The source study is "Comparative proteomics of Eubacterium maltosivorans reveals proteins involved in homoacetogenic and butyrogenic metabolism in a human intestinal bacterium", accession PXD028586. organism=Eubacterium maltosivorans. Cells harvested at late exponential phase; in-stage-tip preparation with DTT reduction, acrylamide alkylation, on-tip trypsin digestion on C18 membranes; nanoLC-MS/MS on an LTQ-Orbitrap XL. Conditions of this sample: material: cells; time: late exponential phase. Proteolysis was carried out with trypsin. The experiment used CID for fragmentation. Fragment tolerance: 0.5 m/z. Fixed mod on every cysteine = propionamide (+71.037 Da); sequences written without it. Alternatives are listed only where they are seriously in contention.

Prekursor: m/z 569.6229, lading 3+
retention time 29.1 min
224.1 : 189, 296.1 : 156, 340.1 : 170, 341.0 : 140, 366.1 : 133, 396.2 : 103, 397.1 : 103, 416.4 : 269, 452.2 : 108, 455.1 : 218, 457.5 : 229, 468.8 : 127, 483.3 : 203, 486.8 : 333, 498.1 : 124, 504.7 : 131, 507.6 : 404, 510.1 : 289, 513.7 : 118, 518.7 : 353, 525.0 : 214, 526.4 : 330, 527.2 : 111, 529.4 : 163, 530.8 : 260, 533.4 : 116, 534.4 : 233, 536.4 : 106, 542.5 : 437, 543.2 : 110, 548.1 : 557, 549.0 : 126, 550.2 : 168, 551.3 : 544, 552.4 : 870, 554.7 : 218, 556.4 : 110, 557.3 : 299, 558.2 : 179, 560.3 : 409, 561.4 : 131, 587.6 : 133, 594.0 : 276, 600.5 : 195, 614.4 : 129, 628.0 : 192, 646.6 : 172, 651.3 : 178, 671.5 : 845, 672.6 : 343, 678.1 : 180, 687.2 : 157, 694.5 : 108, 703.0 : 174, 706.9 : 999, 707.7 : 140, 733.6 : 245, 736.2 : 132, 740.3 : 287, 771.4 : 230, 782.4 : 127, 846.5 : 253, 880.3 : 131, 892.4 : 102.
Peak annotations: 416.4 = y4 | 529.4 = y5 +I | 600.5 = y6 +A | 706.9 = y15++ | 366.1 = b3 +M(ox)M(ox)A | 880.3 = b8 | 518.7 = b10++ +GV | 646.6 = b13++ +AAI | 671.5 = y7 or y14++
Top candidate: M(ox)M(ox)AGVDRSGVAAIPTAK (confidence 99%)
Modified residues: oxidation on M1 and oxidation on M2 | Formula: C70H123N21O24S2 | Monoisotopic mass: 1705.8491 Da | Bonds covered: 7 of 16 | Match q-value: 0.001 | Protein: Uncharacterized protein (CPZ25_000625, A0A4P9C3F6) | Organism: Eubacterium maltosivorans | Observed mass: 1705.847 Da | Residues whose order the peaks leave open: G4-S8, G9-V10, P14-K17